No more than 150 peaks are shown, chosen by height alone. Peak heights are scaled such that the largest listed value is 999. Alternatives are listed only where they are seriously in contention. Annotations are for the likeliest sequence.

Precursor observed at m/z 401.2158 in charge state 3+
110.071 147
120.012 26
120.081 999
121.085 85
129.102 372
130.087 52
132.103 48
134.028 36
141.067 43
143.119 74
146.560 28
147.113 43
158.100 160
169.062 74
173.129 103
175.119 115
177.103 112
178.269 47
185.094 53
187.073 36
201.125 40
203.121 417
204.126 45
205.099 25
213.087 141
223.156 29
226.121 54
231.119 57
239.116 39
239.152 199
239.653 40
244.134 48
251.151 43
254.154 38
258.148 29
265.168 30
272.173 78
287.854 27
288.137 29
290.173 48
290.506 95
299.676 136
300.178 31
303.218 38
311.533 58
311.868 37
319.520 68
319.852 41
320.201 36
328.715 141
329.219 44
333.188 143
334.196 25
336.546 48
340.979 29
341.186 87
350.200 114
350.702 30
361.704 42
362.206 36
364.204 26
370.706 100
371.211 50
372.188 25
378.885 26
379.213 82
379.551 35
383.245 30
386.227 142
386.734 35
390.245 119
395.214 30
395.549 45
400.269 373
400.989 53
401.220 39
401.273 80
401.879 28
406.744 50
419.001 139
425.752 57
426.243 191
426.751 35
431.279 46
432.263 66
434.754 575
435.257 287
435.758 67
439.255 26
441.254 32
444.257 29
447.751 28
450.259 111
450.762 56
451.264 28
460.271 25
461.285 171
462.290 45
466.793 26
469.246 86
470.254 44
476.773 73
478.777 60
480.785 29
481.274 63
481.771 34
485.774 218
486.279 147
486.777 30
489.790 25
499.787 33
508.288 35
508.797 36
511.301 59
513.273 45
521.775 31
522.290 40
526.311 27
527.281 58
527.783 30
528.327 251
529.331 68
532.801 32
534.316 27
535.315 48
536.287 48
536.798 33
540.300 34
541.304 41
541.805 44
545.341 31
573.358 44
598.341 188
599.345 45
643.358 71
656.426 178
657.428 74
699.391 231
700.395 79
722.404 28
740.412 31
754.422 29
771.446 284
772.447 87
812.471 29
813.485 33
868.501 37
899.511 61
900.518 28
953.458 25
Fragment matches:
- immonium F, 120.081
- immonium F isotope, 121.085
- y(1)-H2O, 129.102
- y(1)-NH3, 130.087
- y(1), 147.113
- b(2)-H2O, 169.062
- b(2), 187.073
- y(7)³⁺, 290.173
- y(2), 303.218
- y(5)-NH3²⁺, 320.201
- y(5)²⁺, 328.715
- y(5)²⁺ isotope, 329.219
- int DKQ, 372.188
- y(3)-NH3, 383.245
- y(6)²⁺, 386.227
- p-H2O³⁺, 395.214
- p³⁺, 401.220
- y(7)-H2O²⁺, 425.752
- y(7)-NH3²⁺, 426.243
- y(7)²⁺, 434.754
- y(7)²⁺ isotope, 435.257
- y(7)²⁺ 2nd isotope, 435.758
- y(8)²⁺, 508.288
- y(4)-NH3, 511.301
- y(4), 528.327
- y(4) isotope, 529.331
- y(9)²⁺, 536.798
- y(5), 656.426
- y(5) isotope, 657.428
- y(6)-NH3, 754.422
- y(6), 771.446
- y(6) isotope, 772.447
- y(7), 868.501
Suggested sequence: EGFPDKQPRK [99%]
Mods: none
Bonds covered: 8 of 9
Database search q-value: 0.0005
From protein: Protein S100-A4 (S100A4, P26447)
Precursor neutral mass: 1200.626 Da

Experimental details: Species: Homo sapiens. Conditions of this sample: clinical group: acute myeloid leukemia; extract: HLA-bound peptides (immunoprecipitation). Was there a digestion step? No, the peptides were measured without protease treatment. Which fragmentation method? HCD.